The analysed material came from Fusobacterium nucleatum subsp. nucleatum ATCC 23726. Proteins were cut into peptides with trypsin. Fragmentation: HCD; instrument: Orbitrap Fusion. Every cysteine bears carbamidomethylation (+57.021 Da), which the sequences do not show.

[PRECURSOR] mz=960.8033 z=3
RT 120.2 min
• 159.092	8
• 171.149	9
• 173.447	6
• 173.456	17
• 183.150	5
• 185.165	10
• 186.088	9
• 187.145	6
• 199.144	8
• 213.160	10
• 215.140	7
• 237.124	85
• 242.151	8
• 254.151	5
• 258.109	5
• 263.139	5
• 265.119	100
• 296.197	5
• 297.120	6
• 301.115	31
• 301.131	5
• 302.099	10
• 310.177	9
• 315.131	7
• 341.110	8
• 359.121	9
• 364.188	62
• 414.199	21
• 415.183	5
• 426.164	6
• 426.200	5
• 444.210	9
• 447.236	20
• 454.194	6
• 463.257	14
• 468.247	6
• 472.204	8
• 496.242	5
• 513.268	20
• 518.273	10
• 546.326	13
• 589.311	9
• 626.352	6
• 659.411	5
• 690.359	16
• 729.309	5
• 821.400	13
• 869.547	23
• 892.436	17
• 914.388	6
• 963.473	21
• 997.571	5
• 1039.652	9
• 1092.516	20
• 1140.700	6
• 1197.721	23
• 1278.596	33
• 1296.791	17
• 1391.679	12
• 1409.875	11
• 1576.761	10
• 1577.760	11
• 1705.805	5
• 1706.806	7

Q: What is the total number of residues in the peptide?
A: 26 residues.

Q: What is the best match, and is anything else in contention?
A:
* TYVVLGDGEIQEGQIWEAAMTAAHYK (confidence 90%)
* TYVILGDGEVQEGQIWEAAMTAAHYK (confidence 10%)

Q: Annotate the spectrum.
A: 159.092 imm W, 171.149 internal VV-CO, 185.165 internal VL-CO, 186.088 internal GQ, 199.144 internal VV, 213.160 internal VL, 237.124 a2, 242.151 internal IQ, 258.109 internal QE, 263.139 internal YV, 265.119 b2, 297.120 internal QEG-H2O, 301.131 internal HY, 302.099 internal DGE, 310.177 y2, 315.131 internal QEG, 359.121 internal GDGE, 364.188 b3, 415.183 internal DGEI, 447.236 y3, 463.257 b4, 518.273 y4, 589.311 y5, 690.359 y6, 821.400 y7, 892.436 y8, 963.473 y9, 1092.516 y10, 1278.596 y11, 1391.679 y12, 1576.761 y14, 1577.760 y14 M+1, 1705.805 y15, 1706.806 y15 M+1

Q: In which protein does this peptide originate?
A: Transketolase, thiamine diphosphate binding domain protein (tkt, D5RFZ0), residues 141 to 166.

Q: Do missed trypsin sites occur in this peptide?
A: The peptide contains none.

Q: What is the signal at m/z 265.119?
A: m/z 265.119 = b2; the first 2 residues (TY), charge 1+.

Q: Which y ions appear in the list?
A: y2, y3, y4, y5, y6, y7, y8, y9, y10, y11, y12, y14 and y15.